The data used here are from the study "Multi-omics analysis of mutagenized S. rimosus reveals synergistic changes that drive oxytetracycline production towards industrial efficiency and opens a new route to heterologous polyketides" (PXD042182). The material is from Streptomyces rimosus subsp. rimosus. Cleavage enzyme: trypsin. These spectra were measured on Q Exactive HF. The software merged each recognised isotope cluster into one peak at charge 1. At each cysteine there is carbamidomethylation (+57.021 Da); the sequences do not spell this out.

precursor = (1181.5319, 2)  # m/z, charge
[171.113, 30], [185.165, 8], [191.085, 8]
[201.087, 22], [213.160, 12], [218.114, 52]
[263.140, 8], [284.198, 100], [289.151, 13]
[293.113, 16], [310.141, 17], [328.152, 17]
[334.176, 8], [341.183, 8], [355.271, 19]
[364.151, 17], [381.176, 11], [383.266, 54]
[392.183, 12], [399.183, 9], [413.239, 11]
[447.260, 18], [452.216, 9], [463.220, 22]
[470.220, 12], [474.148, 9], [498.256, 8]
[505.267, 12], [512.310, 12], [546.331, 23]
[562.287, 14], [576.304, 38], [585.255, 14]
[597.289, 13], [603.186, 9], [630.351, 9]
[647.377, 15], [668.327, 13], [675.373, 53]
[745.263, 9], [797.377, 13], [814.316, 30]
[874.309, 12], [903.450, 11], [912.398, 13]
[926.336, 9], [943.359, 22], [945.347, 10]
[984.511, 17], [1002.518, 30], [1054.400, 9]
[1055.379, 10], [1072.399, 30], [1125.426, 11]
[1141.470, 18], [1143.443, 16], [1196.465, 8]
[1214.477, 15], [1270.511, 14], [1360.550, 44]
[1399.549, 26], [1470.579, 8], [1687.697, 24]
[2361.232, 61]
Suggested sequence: AVLVYEPTEPTAAEDNDEEAAQ (probable, 90%)
Calculated mass: 2361.0496 Da
Bond coverage: 8 of 21
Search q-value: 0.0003
Source protein: Protease 3 (ptrA1, A0ABY3YYB7)
Protein positions: 426-447
Species: Streptomyces rimosus
Residues whose order the peaks leave open: A1-V2, P7-E9, P10-E19, A21-Q22
What each peak is:
[171.113, 30] <b2>, [185.165, 8] <unassigned>, [191.085, 8] <unassigned>
[201.087, 22] <y2-NH3>, [213.160, 12] <unassigned>, [218.114, 52] <y2>
[263.140, 8] <unassigned>, [284.198, 100] <b3>, [289.151, 13] <y3>
[293.113, 16] <unassigned>, [310.141, 17] <int. EPT-H2O>, [328.152, 17] <int. EPT>
[334.176, 8] <unassigned>, [341.183, 8] <int. PTAA>, [355.271, 19] <a4>
[364.151, 17] <unassigned>, [381.176, 11] <unassigned>, [383.266, 54] <b4>
[392.183, 12] <int. VYE>, [399.183, 9] <unassigned>, [413.239, 11] <unassigned>
[447.260, 18] <unassigned>, [452.216, 9] <unassigned>, [463.220, 22] <unassigned>
[470.220, 12] <unassigned>, [474.148, 9] <int. EDND>, [498.256, 8] <unassigned>
[505.267, 12] <int. LVYE>, [512.310, 12] <unassigned>, [546.331, 23] <b5>
[562.287, 14] <unassigned>, [576.304, 38] <unassigned>, [585.255, 14] <int. PTAAED>
[597.289, 13] <int. PTEPTA>, [603.186, 9] <unassigned>, [630.351, 9] <unassigned>
[647.377, 15] <a6>, [668.327, 13] <unassigned>, [675.373, 53] <b6>
[745.263, 9] <unassigned>, [797.377, 13] <unassigned>, [814.316, 30] <unassigned>
[874.309, 12] <y8-NH3>, [903.450, 11] <unassigned>, [912.398, 13] <unassigned>
[926.336, 9] <unassigned>, [943.359, 22] <unassigned>, [945.347, 10] <unassigned>
[984.511, 17] <b9-H2O>, [1002.518, 30] <b9>, [1054.400, 9] <unassigned>
[1055.379, 10] <unassigned>, [1072.399, 30] <unassigned>, [1125.426, 11] <unassigned>
[1141.470, 18] <unassigned>, [1143.443, 16] <unassigned>, [1196.465, 8] <unassigned>
[1214.477, 15] <unassigned>, [1270.511, 14] <unassigned>, [1360.550, 44] <y13>
[1399.549, 26] <unassigned>, [1470.579, 8] <unassigned>, [1687.697, 24] <y16>
[2361.232, 61] <unassigned>